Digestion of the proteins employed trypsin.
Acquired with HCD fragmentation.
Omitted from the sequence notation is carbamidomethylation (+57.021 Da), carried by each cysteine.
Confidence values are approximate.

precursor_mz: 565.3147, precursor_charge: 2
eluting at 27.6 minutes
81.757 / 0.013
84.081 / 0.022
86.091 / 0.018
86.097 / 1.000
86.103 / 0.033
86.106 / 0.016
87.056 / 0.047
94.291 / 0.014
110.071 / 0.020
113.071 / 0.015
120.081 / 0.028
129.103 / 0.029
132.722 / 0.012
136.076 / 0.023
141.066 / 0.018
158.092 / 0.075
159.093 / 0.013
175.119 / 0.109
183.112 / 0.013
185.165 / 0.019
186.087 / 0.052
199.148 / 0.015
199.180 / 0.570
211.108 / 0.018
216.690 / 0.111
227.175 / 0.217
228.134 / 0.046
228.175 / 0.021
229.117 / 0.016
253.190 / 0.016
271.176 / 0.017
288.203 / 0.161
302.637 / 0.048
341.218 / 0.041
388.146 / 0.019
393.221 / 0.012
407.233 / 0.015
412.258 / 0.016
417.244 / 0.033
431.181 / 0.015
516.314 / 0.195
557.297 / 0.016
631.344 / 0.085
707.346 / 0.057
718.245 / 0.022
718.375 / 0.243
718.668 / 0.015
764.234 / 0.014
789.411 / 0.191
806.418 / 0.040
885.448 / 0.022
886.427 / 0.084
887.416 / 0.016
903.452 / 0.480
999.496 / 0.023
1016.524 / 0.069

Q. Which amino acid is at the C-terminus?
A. Arginine, i.e. R.

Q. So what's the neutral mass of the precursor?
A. 1128.615 Da, calculated as (m/z − 1.00728) × 2.

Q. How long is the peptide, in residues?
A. 10 residues in total.

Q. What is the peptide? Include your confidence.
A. ILNASDVELR (confident)

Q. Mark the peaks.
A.
86.097 Imm-L/I
87.056 Imm-N
158.092 y1-NH3
175.119 y1
186.087 internal NA
199.180 a2
211.108 internal VE-H2O
227.175 b2
228.134 internal LN
229.117 internal VE
271.176 y2-NH3
288.203 y2
341.218 b3
388.146 internal NASD
412.258 b4
417.244 y3
516.314 y4
631.344 y5
718.375 y6
789.411 y7
885.448 y8-H2O
886.427 y8-NH3
903.452 y8

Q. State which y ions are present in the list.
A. y1, y2, y3, y4, y5, y6, y7 and y8.

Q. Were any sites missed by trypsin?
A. Missed sites: 0.

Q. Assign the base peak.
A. At m/z 86.097 the ion is Imm-L/I, which denotes the immonium ion of leucine or isoleucine.